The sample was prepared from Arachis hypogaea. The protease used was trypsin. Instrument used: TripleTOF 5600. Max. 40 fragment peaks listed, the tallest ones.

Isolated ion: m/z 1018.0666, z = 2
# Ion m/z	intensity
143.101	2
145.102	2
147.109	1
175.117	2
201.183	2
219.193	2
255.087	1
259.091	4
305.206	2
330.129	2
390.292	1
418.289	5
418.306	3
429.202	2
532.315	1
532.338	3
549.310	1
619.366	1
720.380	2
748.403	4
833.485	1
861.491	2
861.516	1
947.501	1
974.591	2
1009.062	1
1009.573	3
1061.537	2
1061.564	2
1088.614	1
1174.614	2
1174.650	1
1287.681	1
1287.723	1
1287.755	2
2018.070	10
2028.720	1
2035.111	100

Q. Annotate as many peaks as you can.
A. 2035.111 precursor; 418.289 b1; 748.403 b4; 532.338 b2; 720.380 y6; 974.591 b6; 861.491 b5; 1061.537 y9; 175.117 y1; 1174.650 y10; 619.366 b3; 947.501 y8; 549.310 y4; 1009.062 precursor-H2O++; 1287.723 y11; 390.292 a1; 1088.614 b7

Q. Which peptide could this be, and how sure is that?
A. [iTRAQ8plex]-LNSELLNNLGNFINR (0.99)

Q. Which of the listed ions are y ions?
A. y1, y4, y6, y8, y9, y10 and y11.

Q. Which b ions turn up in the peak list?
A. b1, b2, b3, b4, b5, b6 and b7.

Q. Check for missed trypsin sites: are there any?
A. No.

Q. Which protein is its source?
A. methionine--tRNA ligase (Ahy_A03g016141, A0A445E2D4), residues 455 to 469; it is shared, with other genes numbering 1.